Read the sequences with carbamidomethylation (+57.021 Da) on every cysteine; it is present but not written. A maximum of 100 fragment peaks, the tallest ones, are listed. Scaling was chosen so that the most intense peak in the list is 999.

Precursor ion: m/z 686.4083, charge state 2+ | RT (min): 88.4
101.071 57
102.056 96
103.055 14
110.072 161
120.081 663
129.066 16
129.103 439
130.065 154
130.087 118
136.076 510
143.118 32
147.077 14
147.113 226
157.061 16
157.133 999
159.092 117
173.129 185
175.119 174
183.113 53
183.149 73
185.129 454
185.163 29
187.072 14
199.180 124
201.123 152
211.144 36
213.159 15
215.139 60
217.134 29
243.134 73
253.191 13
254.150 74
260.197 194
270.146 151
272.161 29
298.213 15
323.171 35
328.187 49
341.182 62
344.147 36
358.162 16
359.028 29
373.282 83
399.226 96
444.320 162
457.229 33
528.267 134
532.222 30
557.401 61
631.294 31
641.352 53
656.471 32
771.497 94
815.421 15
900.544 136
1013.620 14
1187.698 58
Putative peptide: ALSSLEDVIAILK
Posterior probability: 99%
Mass error: -0.0 ppm; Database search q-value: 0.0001; Observed mass: 1370.802 Da
Peaks accounted for:
y1: 147.113
y2: 260.197
y3: 373.282
y4: 444.320
y5: 557.401
y6: 656.471
y7: 771.497
y8: 900.544
y9: 1013.620
y11: 1187.698
b2: 185.129
b3: 272.161
b8: 815.421
y1-H2O: 129.103
y1-NH3: 130.087
b3-H2O: 254.150
b4-H2O: 341.182
a2: 157.133
LS-CO internal: 173.129
LS-H2O internal: 183.113
VI-CO internal: 185.163
LS internal: 201.123
VI internal: 213.159
LE-CO internal: 215.139
LE internal: 243.134
IAI internal: 298.213
DVI internal: 328.187
EDV internal: 344.147
LED internal: 358.162
DVIA internal: 399.226
LEDV internal: 457.229
imm. E: 102.056

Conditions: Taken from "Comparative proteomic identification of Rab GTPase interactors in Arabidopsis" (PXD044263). The sample derives from Arabidopsis thaliana. Conditions of this sample: strain: Col-0; material: roots; treatment: naphthyl acetic acid; dose: 5 µM; time: 3 days after treatment (17 days growth); medium: 0.3x Murashige and Skoog, 1% sucrose, liquid; extract: anti-GFP co-immunoprecipitation of crosslinked microsomes. Protein digestion was performed with trypsin. For these measurements the instrument was Q Exactive.